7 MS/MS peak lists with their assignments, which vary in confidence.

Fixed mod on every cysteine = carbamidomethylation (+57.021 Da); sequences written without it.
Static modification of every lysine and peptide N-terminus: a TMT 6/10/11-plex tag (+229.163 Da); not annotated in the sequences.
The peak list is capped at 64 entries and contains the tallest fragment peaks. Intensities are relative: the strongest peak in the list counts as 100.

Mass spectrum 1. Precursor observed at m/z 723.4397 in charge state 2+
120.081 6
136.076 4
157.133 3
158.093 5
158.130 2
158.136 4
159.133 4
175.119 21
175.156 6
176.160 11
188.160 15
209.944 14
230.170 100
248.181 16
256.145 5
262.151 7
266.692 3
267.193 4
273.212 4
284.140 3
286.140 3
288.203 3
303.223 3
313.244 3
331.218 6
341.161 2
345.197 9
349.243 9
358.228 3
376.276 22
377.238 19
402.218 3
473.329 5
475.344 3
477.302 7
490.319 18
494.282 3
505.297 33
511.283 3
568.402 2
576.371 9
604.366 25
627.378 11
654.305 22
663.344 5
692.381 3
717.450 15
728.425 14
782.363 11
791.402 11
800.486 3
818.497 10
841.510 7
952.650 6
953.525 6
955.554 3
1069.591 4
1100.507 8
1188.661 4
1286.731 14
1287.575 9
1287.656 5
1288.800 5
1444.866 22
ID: FQVITHNK isolated at M+1
Estimated confidence: almost certain, 99%
Next best: none
Peak assignments: y(1) 376.276, y(2) 490.319, y(3) 627.378, y(4) 728.425, y(5) 841.510, b(1) 377.238, b(2) 505.297, b(3) 604.366, b(4) 717.450, b(5) 818.497, b(6) 955.554, b(7) 1069.591, b(5)-18 800.486, a(1) 349.243, a(2) 477.302, a(3) 576.371, p 1444.866, imm F 120.081, tag ion 230.170

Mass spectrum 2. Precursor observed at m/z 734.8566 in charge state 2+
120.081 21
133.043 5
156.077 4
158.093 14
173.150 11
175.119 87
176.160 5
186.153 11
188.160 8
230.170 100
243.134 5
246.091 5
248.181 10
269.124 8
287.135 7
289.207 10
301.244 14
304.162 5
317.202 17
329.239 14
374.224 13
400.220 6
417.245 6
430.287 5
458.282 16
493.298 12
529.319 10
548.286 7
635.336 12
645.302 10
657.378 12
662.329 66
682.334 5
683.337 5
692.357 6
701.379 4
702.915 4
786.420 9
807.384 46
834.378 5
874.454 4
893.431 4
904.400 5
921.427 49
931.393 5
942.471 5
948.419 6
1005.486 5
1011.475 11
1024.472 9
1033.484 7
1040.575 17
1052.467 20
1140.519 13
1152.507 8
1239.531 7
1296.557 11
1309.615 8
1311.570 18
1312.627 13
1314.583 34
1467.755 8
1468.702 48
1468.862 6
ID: SGFNGDNMLER
Estimated confidence: almost certain, 99%
Next best: none
Peak assignments: y(1) 175.119, y(2) 304.162, y(3) 417.245, y(4) 548.286, y(5) 662.329, y(7) 834.378, y(8) 948.419, y(10) 1152.507, b(1) 317.202, b(2) 374.224, b(4) 635.336, b(5) 692.357, b(6) 807.384, b(7) 921.427, b(8) 1052.467, y(1)-17 158.093, y(2)-17 287.135, y(3)-17 400.220, y(5)-17 645.302, y(8)-17 931.393, b(7)-17 904.400, a(1) 289.207, a(3) 493.298, a(7) 893.431, a(8) 1024.472, p 1468.702, internal LE 243.134, internal NM 246.091, imm F 120.081, tag ion 230.170

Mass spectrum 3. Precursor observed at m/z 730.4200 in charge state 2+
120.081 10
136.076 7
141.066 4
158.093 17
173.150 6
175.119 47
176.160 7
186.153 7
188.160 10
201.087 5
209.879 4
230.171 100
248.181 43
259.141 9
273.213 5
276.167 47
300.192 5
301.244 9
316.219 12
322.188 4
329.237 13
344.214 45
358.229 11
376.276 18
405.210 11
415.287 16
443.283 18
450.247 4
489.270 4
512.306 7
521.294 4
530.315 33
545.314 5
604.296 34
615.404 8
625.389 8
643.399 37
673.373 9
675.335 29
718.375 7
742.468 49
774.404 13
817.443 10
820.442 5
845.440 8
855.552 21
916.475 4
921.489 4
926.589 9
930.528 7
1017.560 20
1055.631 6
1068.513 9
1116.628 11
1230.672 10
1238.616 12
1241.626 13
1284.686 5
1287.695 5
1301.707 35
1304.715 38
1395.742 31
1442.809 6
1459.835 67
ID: NVSIVLAQ(deam)ETR
Estimated confidence: almost certain, 99%
Next best: none
Peak assignments: y(1) 175.119, y(2) 276.167, y(3) 405.210, y(6) 718.375, y(7) 817.443, y(8) 930.528, y(9) 1017.560, y(10) 1116.628, b(1) 344.214, b(2) 443.283, b(3) 530.315, b(4) 643.399, b(5) 742.468, b(6) 855.552, b(7) 926.589, b(8) 1055.631, y(1)-17 158.093, y(2)-17 259.141, b(3)-18 512.306, b(4)-18 625.389, a(1) 316.219, a(2) 415.287, a(4) 615.404, p 1459.835, internal AQ(deam) 201.087, internal VSI 300.192, tag ion 230.171

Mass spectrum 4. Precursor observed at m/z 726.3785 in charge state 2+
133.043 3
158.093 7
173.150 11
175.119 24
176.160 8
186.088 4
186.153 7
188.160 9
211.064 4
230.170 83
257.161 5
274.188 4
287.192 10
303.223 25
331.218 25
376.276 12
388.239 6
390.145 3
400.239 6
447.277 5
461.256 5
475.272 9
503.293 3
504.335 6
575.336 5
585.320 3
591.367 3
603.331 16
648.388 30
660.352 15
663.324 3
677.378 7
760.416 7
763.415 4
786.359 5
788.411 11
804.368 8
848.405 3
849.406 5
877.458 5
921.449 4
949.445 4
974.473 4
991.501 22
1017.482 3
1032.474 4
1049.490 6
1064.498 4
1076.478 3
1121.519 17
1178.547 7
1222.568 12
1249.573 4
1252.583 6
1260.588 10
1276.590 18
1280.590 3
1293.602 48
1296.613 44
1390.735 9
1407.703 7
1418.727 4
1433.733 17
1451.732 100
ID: TENNDGSQK isolated at M+1
Estimated confidence: more likely than not, 65%
Next best: TEN(deam)NDGSQK [less likely, 25%]
Deamidation and a 13C precursor both add about 1 Da.
Peak assignments for the first candidate: y(1) 376.276, y(2) 504.335, y(3) 591.367, y(4) 648.388, y(5) 763.415, y(6) 877.458, y(7) 991.501, b(1) 331.218, y(7)-17 974.473, a(1) 303.223, tag ion 230.170

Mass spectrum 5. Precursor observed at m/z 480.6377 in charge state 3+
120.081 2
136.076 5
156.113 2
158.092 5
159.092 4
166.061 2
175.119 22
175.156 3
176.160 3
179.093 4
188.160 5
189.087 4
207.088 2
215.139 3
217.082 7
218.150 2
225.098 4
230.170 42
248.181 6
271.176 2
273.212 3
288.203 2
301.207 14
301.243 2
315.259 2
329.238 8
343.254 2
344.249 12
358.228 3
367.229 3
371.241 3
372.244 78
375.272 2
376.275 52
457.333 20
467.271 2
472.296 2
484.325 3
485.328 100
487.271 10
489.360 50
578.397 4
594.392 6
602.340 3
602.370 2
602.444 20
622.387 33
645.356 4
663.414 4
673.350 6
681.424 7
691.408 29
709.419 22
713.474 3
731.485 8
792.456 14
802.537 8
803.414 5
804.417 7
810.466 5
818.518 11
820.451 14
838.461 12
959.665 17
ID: AAIHSEIIK
Estimated confidence: almost certain, 99%
Next best: none
Peak assignments: y(1) 376.275, y(2) 489.360, y(3) 602.444, y(4) 731.485, y(5) 818.518, b(1) 301.207, b(2) 372.244, b(3) 485.328, b(4) 622.387, b(5) 709.419, b(6) 838.461, y(4)-18 713.474, b(5)-18 691.408, b(6)-18 820.451, b(7)-18^2+ 467.271, a(1) 273.212, a(2) 344.249, a(3) 457.333, a(4) 594.392, a(5) 681.424, a(6) 810.466, internal SE-28 189.087, internal HS-18 207.088, internal SE 217.082, internal HS 225.098, tag ion 230.170

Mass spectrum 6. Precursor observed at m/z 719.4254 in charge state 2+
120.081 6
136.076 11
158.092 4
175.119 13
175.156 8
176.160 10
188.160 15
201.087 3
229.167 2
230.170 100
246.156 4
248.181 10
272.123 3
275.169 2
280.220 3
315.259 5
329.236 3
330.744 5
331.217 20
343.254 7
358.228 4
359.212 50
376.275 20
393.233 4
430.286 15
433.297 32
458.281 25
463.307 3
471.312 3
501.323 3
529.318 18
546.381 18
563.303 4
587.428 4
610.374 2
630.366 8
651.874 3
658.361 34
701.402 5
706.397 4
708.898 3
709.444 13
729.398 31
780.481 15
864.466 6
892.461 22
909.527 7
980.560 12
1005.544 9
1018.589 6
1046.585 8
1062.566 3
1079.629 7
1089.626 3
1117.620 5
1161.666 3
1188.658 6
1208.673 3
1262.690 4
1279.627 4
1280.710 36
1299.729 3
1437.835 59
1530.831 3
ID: EVAEAYLGK
Estimated confidence: highly likely, 90%
Next best: none
Peak assignments: y(1) 376.275, y(2) 433.297, y(3) 546.381, y(4) 709.444, y(5) 780.481, y(6) 909.527, y(7) 980.560, y(8) 1079.629, b(1) 359.212, b(2) 458.281, b(3) 529.318, b(4) 658.361, b(5) 729.398, b(6) 892.461, b(7) 1005.544, b(8) 1062.566, a(1) 331.217, a(2) 430.286, a(3) 501.323, a(4) 630.366, a(5) 701.402, a(6) 864.466, p 1437.835, internal AE 201.087, internal AEA 272.123, imm Y 136.076, tag ion 230.170

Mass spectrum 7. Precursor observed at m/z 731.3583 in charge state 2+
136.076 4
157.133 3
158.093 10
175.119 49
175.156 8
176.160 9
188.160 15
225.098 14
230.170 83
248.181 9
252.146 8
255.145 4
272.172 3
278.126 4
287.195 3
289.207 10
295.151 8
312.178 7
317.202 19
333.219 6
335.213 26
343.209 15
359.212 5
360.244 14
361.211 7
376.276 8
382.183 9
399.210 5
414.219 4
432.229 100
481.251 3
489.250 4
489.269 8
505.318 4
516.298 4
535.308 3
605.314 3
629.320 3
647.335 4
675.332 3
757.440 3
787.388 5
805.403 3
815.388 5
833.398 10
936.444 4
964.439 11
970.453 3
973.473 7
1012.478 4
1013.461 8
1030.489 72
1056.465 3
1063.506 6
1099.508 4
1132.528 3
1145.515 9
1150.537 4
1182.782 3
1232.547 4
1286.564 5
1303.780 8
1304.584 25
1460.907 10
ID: SN(deam)GWGTMVSHR
Estimated confidence: almost certain, 99%
Next best: none
Peak assignments: y(1) 175.119, y(2) 312.178, y(3) 399.210, y(5) 629.320, y(7) 787.388, y(8) 973.473, y(9) 1030.489, y(10) 1145.515, b(1) 317.202, b(2) 432.229, b(3) 489.250, b(4) 675.332, b(6) 833.398, b(7) 964.439, b(8) 1063.506, b(9) 1150.537, y(1)-17 158.093, y(2)-17 295.151, y(3)-17 382.183, y(4)-17 481.251, y(9)-18 1012.478, y(9)-17 1013.461, b(2)-18 414.219, b(6)-18 815.388, b(9)-18 1132.528, a(1) 289.207, a(4) 647.335, a(6) 805.403, a(7) 936.444, internal SH 225.098, tag ion 230.170

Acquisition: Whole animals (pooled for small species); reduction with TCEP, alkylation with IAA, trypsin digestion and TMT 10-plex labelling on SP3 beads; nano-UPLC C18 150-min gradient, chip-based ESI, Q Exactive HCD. The sample: organism: Eulimnogammarus verrucosus; material: whole body; mixed conditions: heat shock (24.6 °C, 24 h), control 6 °C before and after exposition, pooled reference. Peptides were generated by digestion with trypsin. Data were collected on Q Exactive. Note that fragments of known charge are reported as if singly charged.